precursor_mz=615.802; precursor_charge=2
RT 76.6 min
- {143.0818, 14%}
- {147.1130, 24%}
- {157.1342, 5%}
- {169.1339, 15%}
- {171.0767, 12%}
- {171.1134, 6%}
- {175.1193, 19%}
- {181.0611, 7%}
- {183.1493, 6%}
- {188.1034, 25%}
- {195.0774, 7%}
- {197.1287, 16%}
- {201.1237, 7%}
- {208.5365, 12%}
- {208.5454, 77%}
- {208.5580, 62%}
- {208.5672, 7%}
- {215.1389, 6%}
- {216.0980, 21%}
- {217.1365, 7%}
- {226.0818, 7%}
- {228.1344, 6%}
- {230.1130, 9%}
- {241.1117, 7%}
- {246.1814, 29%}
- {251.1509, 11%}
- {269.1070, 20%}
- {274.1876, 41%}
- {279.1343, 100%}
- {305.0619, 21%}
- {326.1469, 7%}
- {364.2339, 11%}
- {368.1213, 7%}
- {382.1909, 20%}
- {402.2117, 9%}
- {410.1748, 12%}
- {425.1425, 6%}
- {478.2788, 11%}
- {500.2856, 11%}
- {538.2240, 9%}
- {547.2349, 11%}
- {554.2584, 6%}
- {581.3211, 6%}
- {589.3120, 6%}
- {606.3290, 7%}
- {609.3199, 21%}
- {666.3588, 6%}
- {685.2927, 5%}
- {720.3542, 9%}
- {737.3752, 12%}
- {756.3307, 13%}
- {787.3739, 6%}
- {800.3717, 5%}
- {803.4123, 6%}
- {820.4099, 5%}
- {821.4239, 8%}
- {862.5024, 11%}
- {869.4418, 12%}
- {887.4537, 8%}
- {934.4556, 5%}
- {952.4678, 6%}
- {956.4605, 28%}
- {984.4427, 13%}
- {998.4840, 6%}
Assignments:
| m/z | ion |
|---|---|
| 279.1343 | y2 +PY |
| 410.1748 | y3 +M |
| 547.2349 | y4 +H |
| 887.4537 | y7 +NLL |
| 216.0980 | b2 +NT |
| 821.4239 | b7 |
| 952.4678 | b8 +M |
| 998.4840 | y8-NH3 |
| 326.1469 | b3-H2O |
| 554.2584 | b5-NH3 |
| 666.3588 | b6-H2O |
| 803.4123 | b7-H2O |
| 402.2117 | b7-H2O 2+ |
| 934.4556 | b8-H2O |
| 188.1034 | a2 |
| 364.2339 | int. LLH |
| 382.1909 | int. LHM |
| 478.2788 | int. NLLH |
Assignment: NTQNLLHMPY (firm)
PTMs: none
Elemental formula: C54H83N15O16S
Theoretical neutral mass: 1229.5863 Da
Share of listed intensity explained: 30%
Cleavages seen: 5 of 9
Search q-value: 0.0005
Cleavage: one end was not made by the enzyme

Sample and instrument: This sample is of Mus musculus origin. Conditions of this sample: material: cerebrospinal fluid. Digestion of the proteins employed trypsin. Acquisition details: instrument Q Exactive HF, fragmentation HCD.